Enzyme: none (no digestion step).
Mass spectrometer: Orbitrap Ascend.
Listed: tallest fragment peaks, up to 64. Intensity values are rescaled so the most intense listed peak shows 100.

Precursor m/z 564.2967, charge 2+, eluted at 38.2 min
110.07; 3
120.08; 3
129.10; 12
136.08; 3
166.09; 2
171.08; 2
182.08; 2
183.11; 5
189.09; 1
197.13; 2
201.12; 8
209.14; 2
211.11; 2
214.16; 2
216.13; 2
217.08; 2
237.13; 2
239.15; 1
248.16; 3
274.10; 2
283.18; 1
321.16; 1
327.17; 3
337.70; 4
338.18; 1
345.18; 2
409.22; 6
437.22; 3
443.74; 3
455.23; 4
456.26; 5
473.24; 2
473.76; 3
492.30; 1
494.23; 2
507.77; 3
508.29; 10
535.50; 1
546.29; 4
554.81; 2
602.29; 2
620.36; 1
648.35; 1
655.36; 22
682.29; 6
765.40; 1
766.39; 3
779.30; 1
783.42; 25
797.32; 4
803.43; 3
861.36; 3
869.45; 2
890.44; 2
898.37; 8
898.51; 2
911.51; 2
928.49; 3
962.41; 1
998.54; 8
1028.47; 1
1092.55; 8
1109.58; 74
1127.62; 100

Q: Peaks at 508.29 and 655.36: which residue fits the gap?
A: A gap of 147.07 fits phenylalanine (F), residue mass 147.07.

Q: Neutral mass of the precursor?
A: It is 1126.579 Da, since (m/z − 1.00728) × 2 gives that value.

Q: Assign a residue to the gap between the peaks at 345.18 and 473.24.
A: Subtraction gives 128.06, which matches the residue mass of glutamine (Q) (128.06).

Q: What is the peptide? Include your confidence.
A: ESKQFVARY, probability 99%

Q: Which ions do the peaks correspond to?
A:
182.08  y1
338.18  y2
409.22  y3
508.29  y4
655.36  y5
783.42  y6
911.51  y7
456.26  y7++
998.54  y8
217.08  b2
345.18  b3
473.24  b4
473.76  b8++
321.16  y2-NH3
766.39  y6-NH3
327.17  b3-H2O
455.23  b4-H2O
602.29  b5-H2O
189.09  a2
120.08  imm F
136.08  imm Y

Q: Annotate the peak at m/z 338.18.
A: m/z 338.18: y2, the last 2 residues (RY), charge 1+.